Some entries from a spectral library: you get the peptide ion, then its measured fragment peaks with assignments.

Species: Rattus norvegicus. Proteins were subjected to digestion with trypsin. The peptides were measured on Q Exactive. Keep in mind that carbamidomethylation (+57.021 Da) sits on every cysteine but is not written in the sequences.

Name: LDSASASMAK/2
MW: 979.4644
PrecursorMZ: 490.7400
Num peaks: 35
129.102 21 y1-H2O
130.086 10 y1-NH3
131.081 9 SA-CO internal
141.066 4 SA-H2O internal
147.113 18 y1
157.133 7
159.076 14 SA internal
172.114 36
175.118 29
183.112 26
201.122 44 a2
217.137 100
218.149 13 y2
228.096 16
229.119 40 b2
245.132 14 y5-H2O^2
246.108 7 SAS internal
248.068 7
298.140 9 b3-H2O
316.152 6 b3
349.189 13 y3
386.165 4
418.203 25
436.225 24 y4
507.263 9 y5
594.296 34 y6
595.286 10
649.269 20
665.336 12 y7
736.293 89
752.360 61 y8
849.387 29 y9-H2O
850.378 10 y9-NH3
867.376 34 y9
868.398 15
How sure: confident

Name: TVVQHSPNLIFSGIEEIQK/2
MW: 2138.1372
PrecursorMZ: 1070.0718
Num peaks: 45
120.080 22 Imm-F
129.102 43 y1-H2O
130.086 22 y1-NH3
143.118 20
147.113 36 y1
159.090 42
173.128 48 a2
201.122 78 b2
204.135 40
225.096 40 HS internal
228.135 29 VQ internal
242.149 29 IQ internal
254.150 24
257.159 32 y2-H2O
258.143 50 y2-NH3
272.158 26
275.168 35 y2
300.192 26 b3
317.217 33
325.189 19 PNL internal
333.189 25
388.254 31 y3
517.297 25 y4
537.316 30 a5
565.313 47 b5
624.337 17
634.323 21 b6-H2O
644.339 89
645.358 19
646.348 29 y5
652.342 100 b6
745.380 29
816.445 40 y7
903.483 32 y8
976.526 21 b9
1012.563 34
1050.551 45 y9
1089.602 27 b10
1213.604 26
1284.649 17
1385.696 23
1487.805 73 y13
1488.838 58
1572.781 18
1574.860 29 y14
How sure: confident

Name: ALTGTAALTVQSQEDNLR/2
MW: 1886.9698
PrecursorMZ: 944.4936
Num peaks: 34
136.075 25
157.133 24 a2
175.119 34 y1
185.129 22 b2
242.115 16
254.150 31 LTG-H2O internal
272.159 32 LTG internal
313.151 19
357.251 17
379.158 24
384.187 24
385.246 15 ALTV internal
402.245 36 y3
417.214 12
455.229 16
497.269 36 b6-H2O
515.283 18 b6
517.276 15 y4
542.226 17
560.237 20
568.312 32 b7-H2O
586.325 20 b7
774.369 13 y6
861.403 45 y7
972.438 20 y8-NH3
989.459 61 y8
1088.541 57 y9
1089.529 29
1189.590 100 y10
1190.564 65
1302.667 61 y11
1303.653 41
1373.693 50 y12
1444.729 32 y13
How sure: confident

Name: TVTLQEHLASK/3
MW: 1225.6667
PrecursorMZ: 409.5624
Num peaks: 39
120.081 10
128.107 10
129.103 28 y1-H2O
130.087 11 y1-NH3
136.075 8
147.113 18 y1
157.133 5
173.128 100 a2
175.119 18
185.165 5
187.143 51 TL-CO internal
197.129 6 TL-H2O internal
199.180 9
201.123 29 b2
215.139 17 TL internal
218.149 5
234.146 9 y2
258.144 5
288.204 5
305.185 7 y3
378.136 5
388.255 6
395.165 5
398.204 6 y7-NH3^2
418.268 6 y4
460.253 5
461.258 7
475.292 15
546.287 4
555.326 9 y5
588.378 6
591.312 20
684.362 9 y6
704.394 6
705.364 5
794.418 5 y7-H2O
795.396 9 y7-NH3
812.433 12 y7
813.422 5
How sure: confident